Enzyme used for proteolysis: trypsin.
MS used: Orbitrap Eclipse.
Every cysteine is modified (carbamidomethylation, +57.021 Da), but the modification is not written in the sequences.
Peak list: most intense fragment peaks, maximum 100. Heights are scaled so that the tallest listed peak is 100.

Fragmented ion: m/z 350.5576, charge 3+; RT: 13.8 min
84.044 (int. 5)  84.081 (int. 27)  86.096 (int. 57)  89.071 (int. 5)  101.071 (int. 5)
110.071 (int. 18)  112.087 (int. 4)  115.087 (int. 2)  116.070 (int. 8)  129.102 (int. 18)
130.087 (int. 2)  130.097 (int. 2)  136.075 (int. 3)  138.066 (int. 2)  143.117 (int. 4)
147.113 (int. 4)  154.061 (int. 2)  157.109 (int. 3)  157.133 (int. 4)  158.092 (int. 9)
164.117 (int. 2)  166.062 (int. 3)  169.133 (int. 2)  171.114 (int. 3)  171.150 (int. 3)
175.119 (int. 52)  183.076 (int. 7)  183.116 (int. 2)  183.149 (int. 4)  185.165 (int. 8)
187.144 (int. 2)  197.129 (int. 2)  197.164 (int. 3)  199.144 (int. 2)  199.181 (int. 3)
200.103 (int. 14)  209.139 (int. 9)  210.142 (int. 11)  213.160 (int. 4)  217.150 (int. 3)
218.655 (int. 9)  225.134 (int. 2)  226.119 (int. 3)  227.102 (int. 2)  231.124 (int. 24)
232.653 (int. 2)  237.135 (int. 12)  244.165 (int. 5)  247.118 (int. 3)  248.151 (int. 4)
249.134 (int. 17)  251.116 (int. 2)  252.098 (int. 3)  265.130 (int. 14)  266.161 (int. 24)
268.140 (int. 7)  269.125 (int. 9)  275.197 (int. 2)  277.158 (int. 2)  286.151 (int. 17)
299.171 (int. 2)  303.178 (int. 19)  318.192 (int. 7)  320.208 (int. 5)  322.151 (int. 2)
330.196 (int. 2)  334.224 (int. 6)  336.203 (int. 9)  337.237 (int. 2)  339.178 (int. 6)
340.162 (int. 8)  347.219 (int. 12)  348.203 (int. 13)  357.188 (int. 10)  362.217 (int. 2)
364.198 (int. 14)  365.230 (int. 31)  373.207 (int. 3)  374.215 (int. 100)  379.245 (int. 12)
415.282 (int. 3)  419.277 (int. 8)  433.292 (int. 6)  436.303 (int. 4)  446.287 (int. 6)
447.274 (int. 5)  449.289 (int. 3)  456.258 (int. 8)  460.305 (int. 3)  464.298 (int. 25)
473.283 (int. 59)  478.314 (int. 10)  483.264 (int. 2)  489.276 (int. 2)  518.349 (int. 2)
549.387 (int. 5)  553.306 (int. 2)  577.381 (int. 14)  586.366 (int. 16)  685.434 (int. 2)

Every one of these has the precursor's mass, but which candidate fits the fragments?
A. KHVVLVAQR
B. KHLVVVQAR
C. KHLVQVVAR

The peptide is KHVVLVAQR (A). A count of matched b and y ions gives 12 for A, 7 for B and 4 for C.

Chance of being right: 99%
Matched peaks:
84.044	Q-NH3 immonium
84.081	K-NH3 immonium
86.096	L/I immonium
101.071	Q immonium
110.071	H immonium
112.087	R-NH3 immonium
143.117	internal-VA-CO
157.109	y1-H2O
158.092	y1-NH3
171.114	internal-VA
171.150	internal-VV-CO
175.119	y1
183.116	b3++
185.165	internal-VL-CO
199.144	internal-VV
200.103	internal-AQ
209.139	internal-HV-CO
213.160	internal-VL
232.653	b4++
237.135	internal-HV
248.151	b2-H2O
249.134	b2-NH3
266.161	b2
286.151	y2-NH3
299.171	internal-VAQ
303.178	y2
336.203	internal-HVV
337.237	a3
347.219	b3-H2O
348.203	b3-NH3
357.188	y3-NH3
365.230	b3
374.215	y3
436.303	a4
446.287	b4-H2O
447.274	b4-NH3
449.289	internal-HVVL
456.258	y4-NH3
464.298	b4
473.283	y4
549.387	a5
577.381	b5
586.366	y5
685.434	y6